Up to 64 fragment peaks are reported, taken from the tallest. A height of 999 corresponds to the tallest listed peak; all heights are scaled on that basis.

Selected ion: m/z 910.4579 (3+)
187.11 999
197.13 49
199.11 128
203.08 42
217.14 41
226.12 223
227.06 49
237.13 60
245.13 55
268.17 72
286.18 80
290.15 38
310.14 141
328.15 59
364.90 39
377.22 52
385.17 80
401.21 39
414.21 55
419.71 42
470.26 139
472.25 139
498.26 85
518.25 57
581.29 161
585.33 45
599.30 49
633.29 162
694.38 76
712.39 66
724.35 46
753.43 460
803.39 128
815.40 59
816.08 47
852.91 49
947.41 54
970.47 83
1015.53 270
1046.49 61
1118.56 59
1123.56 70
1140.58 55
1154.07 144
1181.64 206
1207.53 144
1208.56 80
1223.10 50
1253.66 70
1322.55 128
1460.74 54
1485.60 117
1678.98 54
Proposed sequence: PTEGLTIEEIGLMLGGAHGMEVAHVPA
Assignment confidence: 90%
Other contenders: none
Modifications: none
Chemical formula: C119H193N31O38S2
Mass error: -1.7 ppm
Intensity explained: 47%
Bond coverage: 13 of 26
Ion assignments: 187.11 -> y2; 286.18 -> y3; 199.11 -> b2; 328.15 -> b3; 385.17 -> b4; 498.26 -> b5; 599.30 -> b6; 712.39 -> b7; 970.47 -> b9; 1140.58 -> b11; 1253.66 -> b12; 1118.56 -> b22 2+; 1154.07 -> b23 2+; 268.17 -> y3-H2O; 310.14 -> b3-H2O; 581.29 -> b6-H2O; 694.38 -> b7-H2O; 470.26 -> a5; 197.13 -> VP internal; 217.14 -> LM-CO internal; 237.13 -> HV internal; 245.13 -> LM internal

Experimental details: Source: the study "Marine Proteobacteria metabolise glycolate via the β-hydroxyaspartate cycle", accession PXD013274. Sample organism: Paracoccus denitrificans PD1222. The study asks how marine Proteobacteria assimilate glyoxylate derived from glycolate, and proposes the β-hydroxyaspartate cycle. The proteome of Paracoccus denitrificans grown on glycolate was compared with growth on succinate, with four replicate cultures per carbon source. Experimental condition: strain: PD1222; material: cells; time: mid-exponential phase; extract: SDS lysate, tryptic peptides (SP3). Digest: trypsin. Measured on Q Exactive.